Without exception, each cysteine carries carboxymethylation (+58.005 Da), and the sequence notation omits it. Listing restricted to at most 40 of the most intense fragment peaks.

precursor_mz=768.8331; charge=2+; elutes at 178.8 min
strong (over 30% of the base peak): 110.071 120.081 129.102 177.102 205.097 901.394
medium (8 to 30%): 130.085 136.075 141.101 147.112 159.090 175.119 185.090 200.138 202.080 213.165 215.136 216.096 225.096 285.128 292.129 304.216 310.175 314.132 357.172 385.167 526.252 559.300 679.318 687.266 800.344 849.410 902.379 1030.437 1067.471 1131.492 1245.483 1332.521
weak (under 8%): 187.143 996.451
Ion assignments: 177.102 -> a2, 120.081 -> imm. F, 901.394 -> y7, 205.097 -> b2, 129.102 -> y1-H2O, 310.175 -> y2, 687.266 -> y5, 147.112 -> y1, 1030.437 -> y8, 1131.492 -> y9, 526.252 -> y4, 136.075 -> imm. Y, 800.344 -> y6, 292.129 -> b3, 202.080 -> internal SN, 130.085 -> y1-NH3, 216.096 -> internal NT, 215.136 -> internal TL, 187.143 -> internal TL-CO
Match: GFSNTETLCSEYK [0.99]
Modifications: only the fixed ones
Theoretical neutral mass: 1535.6450 Da
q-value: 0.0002
Precursor neutral mass: 1535.652 Da
Stretches of unproven order: G1-F2, S10-E11

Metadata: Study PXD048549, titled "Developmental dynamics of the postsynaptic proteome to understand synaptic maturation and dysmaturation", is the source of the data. The study's record names Callithrix jacchus and Mus musculus. Postsynaptic density purified by differential and sucrose gradient centrifugation; reduction, carboxymethylation, desalting, trypsin digestion; nano-LC C18 250 min gradient on Q Exactive HF-X, positive mode, top-10 data-dependent acquisition, label-free quantification. Recorded for this sample: health: normal; time: adult; extract: postsynaptic density fraction. Proteolysis was carried out with trypsin. Fragmentation: HCD; instrument: Q Exactive HF-X.